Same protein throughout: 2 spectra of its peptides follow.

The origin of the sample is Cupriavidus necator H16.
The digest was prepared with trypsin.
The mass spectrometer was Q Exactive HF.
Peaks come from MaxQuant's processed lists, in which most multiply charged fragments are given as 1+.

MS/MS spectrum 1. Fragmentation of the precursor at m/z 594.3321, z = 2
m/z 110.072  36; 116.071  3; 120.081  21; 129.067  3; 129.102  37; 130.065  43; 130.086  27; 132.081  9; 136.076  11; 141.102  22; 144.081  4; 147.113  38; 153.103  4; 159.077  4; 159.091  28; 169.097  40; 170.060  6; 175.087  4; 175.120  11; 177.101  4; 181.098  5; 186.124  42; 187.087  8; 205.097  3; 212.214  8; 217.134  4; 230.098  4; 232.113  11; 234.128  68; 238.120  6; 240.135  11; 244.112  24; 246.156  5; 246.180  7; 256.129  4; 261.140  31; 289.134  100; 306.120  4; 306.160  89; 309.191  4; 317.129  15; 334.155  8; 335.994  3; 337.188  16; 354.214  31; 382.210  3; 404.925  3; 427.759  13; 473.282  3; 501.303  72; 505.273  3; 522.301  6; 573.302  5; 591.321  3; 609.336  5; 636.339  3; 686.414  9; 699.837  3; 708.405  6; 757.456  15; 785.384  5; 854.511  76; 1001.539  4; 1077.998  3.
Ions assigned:
147.11,y1
246.18,y2
501.30,y5
686.41,y6
757.46,y7
854.51,y8
427.76,y8^2+
334.16,b2
129.10,y1-H2O
130.09,y1-NH3
306.16,a2
238.12,internal PAS-H2O
256.13,internal PAS
354.21,internal PAK[Carbamidomethyl]
522.30,internal PAK[Carbamidomethyl]PA
609.34,internal PAK[Carbamidomethyl]PAS
120.08,immonium F
159.09,immonium W
Candidate: WFPAK[Carbamidomethyl]PASVK, probability 0.90

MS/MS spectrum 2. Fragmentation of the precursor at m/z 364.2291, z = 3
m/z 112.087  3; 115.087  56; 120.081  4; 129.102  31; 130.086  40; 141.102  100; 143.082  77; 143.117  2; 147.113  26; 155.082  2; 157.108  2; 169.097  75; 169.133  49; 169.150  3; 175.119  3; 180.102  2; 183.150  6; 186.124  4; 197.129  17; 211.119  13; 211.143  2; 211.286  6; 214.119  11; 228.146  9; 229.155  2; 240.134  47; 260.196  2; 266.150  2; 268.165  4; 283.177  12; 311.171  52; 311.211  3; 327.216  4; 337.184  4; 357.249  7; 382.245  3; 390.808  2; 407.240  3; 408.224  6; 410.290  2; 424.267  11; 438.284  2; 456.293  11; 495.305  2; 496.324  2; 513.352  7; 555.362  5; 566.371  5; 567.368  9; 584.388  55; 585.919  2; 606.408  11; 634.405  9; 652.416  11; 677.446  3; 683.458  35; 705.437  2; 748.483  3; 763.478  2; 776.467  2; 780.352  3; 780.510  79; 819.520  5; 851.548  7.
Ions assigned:
147.11,y1
260.20,y2
357.25,y3
513.35,y4
584.39,y5
683.46,y6
780.51,y7
851.55,y8
169.10,b2
240.13,b3
311.17,b4
408.22,b5
129.10,y1-H2O
130.09,y1-NH3
496.32,y4-NH3
567.37,y5-NH3
763.48,y7-NH3
382.25,y7-NH3^2+
407.24,b9-H2O^2+
141.10,a2
283.18,a4
115.09,internal AA-CO
143.08,internal AA
169.13,internal PV-CO
183.15,internal PL-CO
197.13,internal PV
211.14,internal PL
214.12,internal AAA
228.15,internal AR
268.17,internal APV
327.22,internal VAR
424.27,internal PVAR
438.28,internal ARPL
634.41,internal PVARPL
112.09,immonium R-NH3
Candidate: PAAAPVARPLK, probability 0.99

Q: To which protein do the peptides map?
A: DNA-binding protein (H16_B1248, Q0K1T6).

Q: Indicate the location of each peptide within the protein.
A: PAAAPVARPLK (42-52), WFPAKPASVK (129-138).

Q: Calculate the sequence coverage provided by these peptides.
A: Together they cover 21 out of 152 residues (14%).